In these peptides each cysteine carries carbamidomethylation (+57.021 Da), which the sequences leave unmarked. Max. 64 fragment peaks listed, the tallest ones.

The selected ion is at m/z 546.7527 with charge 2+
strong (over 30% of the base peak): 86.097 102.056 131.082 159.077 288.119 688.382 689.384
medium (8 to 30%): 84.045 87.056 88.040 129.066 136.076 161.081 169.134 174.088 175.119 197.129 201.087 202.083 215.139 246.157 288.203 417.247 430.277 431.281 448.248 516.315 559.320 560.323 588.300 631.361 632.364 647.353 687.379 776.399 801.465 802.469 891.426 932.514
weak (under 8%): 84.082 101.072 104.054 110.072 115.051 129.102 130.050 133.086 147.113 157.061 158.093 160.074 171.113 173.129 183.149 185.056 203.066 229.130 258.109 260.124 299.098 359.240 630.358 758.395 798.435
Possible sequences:
* NSDEMVELR: 0.99
Calculated mass: 1091.4917 Da | Precursor mass error: -0.8 ppm | Bonds covered: 7 of 8 | From protein: Heterogeneous nuclear ribonucleoprotein K (hnrnpk, A0A8P4K7X4) | Position in protein: 38-46 | Taxon: Dicentrarchus labrax | Neutral mass: 1091.491 Da | Stretches of unproven order: N1-S2
Fragment annotation: 102.056 imm(E), 86.097 imm(L/I), 175.119 y1, 87.056 a1, 516.315 y4, 288.203 y2, 88.040 imm(D), 647.353 y5, 417.247 y3, 202.083 b2, 174.088 a2, 891.426 y7, 776.399 y6, 84.045 imm(E-H2O), 158.093 y1-NH3, 185.056 b2-NH3, 758.395 y6-H2O, 104.054 imm(M), 299.098 b3-H2O

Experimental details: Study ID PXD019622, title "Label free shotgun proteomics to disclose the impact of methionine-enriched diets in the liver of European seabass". The sample was obtained from Dicentrarchus labrax. European seabass juveniles were fed plant-based diets with four dietary methionine levels (0.77%, 1%, 1.36% and 1.66% w/w; 1% is the reference diet) for 85 days in triplicate tanks. Liver proteomes of three fish per tank (nine per diet) were compared by label-free shotgun proteomics to assess the hepatic response to methionine supplementation. The sample: material: liver; time: 85 days of feeding. Protease used: trypsin. Analysis was carried out on Q Exactive.